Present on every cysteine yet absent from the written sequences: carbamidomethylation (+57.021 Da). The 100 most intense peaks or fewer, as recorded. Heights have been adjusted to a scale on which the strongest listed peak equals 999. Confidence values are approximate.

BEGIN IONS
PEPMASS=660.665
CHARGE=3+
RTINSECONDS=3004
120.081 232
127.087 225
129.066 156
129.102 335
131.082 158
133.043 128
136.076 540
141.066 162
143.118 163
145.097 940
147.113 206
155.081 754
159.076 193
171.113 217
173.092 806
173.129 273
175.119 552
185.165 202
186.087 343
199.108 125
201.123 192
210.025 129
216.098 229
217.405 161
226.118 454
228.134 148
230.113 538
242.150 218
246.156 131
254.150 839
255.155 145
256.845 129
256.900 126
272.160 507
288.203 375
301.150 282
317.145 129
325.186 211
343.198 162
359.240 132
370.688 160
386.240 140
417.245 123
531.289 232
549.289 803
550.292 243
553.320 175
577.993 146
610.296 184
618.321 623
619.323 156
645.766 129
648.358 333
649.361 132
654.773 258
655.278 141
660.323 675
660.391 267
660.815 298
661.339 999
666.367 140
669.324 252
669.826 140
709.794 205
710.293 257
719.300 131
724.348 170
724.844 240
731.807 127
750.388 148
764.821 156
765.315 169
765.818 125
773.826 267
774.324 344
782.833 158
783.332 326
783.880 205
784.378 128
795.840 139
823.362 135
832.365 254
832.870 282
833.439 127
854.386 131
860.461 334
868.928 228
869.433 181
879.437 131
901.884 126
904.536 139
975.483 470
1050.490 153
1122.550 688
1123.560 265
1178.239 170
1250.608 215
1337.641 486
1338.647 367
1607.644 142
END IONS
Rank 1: ATAGLTQSQFDK(+114.04)SNELR
Match probability: 99%
Modified residues: a diglycine remnant of ubiquitin on K12
Monoisotopic mass: 1978.9708 Da
Measured neutral mass: 1978.973 Da
Residues the ladder does not order: A1-T2, T6-Q7
Peak labels: 120.081 (imm F); 145.097 (a2); 155.081 (b2-H2O); 173.092 (b2); 175.119 (y1); 226.118 (b3-H2O); 230.113 (int. TAG); 242.150 (int. AGL); 254.150 (int. GLT-H2O); 255.155 (int. GLT-H2O iso1); 272.160 (int. GLT); 288.203 (y2); 301.150 (b4); 317.145 (int. TQS); 325.186 (int. LTQ-H2O); 343.198 (int. LTQ); 417.245 (y3); 531.289 (y4); 618.321 (y5); 619.323 (y5 iso1); 669.324 (y10^2); 669.826 (y10^2 iso1); 724.348 (y11-H2O^2); 724.844 (y11-NH3^2); 783.880 (y12^2); 784.378 (y12^2 iso1); 860.461 (y6); 868.928 (y14^2); 869.433 (y14^2 iso1); 975.483 (y7); 1122.550 (y8); 1123.560 (y8 iso1); 1250.608 (y9); 1337.641 (y10); 1338.647 (y10 iso1)

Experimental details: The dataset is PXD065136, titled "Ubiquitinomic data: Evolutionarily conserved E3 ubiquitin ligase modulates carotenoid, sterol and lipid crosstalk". This sample is of Phaffia rhodozyma origin. Sample details: strain: CBS 6938; material: cells; time: 12 h culture; extract: K-ε-GG ubiquitin remnant peptide enrichment. Digest: trypsin. MS2 spectra: HCD, acquired on Q Exactive HF-X.